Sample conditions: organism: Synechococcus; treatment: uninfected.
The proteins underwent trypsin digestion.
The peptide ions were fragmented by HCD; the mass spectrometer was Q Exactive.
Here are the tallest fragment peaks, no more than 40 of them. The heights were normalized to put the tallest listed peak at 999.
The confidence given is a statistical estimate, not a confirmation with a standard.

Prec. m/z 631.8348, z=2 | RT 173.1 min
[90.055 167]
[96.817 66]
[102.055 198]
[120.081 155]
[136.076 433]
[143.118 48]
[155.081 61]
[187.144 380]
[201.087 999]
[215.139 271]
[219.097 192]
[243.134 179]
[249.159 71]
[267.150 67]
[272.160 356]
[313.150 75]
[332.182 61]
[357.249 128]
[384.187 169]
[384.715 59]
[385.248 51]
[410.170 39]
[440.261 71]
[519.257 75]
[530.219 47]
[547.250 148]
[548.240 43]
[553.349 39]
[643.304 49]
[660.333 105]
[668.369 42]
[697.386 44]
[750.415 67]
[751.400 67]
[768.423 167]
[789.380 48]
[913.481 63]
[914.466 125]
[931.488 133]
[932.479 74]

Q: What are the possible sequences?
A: TLGLPTNAYIEA
P(correct): 99%

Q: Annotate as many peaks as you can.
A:
90.055,y1
102.055,imm(E)
136.076,imm(Y)
187.144,a2
201.087,y2-H2O
215.139,b2
219.097,y2
243.134,int IE
272.160,b3
313.150,int PTN
332.182,y3
357.249,a4
384.187,int PTNA
385.248,b4
547.250,int PTNAY
660.333,int PTNAYI
697.386,b7
750.415,b8-H2O
751.400,b8-NH3
768.423,b8
913.481,b9-H2O
914.466,b9-NH3
931.488,b9

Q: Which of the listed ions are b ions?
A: b2, b3, b4, b7, b8 and b9.